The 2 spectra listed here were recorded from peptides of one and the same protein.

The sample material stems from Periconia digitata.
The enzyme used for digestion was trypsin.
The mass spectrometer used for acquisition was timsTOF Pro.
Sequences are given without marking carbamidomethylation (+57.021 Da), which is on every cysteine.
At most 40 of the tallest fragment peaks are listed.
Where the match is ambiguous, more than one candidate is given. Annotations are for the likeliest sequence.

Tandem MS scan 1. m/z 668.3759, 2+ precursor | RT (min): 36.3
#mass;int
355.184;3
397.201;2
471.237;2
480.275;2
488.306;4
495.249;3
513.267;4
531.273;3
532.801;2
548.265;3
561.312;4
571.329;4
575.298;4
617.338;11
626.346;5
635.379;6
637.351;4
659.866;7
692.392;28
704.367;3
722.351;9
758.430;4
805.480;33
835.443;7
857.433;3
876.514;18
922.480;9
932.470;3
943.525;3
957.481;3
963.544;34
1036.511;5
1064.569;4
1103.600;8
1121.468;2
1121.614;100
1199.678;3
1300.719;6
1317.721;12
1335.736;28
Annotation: 488.31 y4 | 635.38 y5 | 692.39 y6 | 805.48 y7 | 876.51 y8 | 963.54 y9 | 532.80 y10++ | 1121.61 y11 | 561.31 y11++ | 531.27 b6 | 1103.60 y11-H2O | 513.27 b6-H2O | 626.35 b7-H2O | 943.53 b10-H2O | 659.87 precursor-NH3++
Likeliest peptide: TIGTSAIGFLDIK [99%]

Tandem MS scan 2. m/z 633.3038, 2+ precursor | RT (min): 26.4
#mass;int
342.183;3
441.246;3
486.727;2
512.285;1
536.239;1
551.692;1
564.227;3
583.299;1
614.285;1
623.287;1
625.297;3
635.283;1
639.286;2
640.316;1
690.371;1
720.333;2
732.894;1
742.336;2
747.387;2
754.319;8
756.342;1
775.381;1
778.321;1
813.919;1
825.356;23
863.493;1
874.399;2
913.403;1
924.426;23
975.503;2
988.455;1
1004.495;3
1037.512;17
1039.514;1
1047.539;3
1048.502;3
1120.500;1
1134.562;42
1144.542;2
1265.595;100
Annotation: 639.29 y5 | 754.32 y6 | 825.36 y7 | 924.43 y8 | 1037.51 y9 | 1134.56 y10 | 342.18 b3 | 441.25 b4 | 512.29 b5 | 742.34 b7 | 1265.60 precursor
Likeliest peptide: MPIVADDYVDK [99%]

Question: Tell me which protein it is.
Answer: Valine--tRNA ligase, mitochondrial (PDIGIT_LOCUS2182, A0A9W4XL70).

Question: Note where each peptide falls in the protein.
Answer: MPIVADDYVDK (462-472), TIGTSAIGFLDIK (1065-1077).

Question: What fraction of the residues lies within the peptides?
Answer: Coverage: 24 of 1150 residues, 2%.